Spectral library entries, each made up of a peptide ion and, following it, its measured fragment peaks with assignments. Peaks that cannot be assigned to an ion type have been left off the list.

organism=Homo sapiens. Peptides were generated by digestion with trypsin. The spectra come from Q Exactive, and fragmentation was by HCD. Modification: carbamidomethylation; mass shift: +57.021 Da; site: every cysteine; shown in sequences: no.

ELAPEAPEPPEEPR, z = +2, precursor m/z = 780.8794
175.118 5 y1+
199.106 11 PE-CO internal
215.137 19 a2+
227.101 50 PE internal
243.132 19 b2+
272.171 30 y2+
298.138 68 APE internal
314.170 6 b3+
453.195 8 EPPE internal
511.250 10 y9++
611.298 5 b6+
624.295 9 y11++
724.358 90 y6+
950.457 100 y8+
1021.488 30 y9+
1247.584 35 y11+
Probability: 99%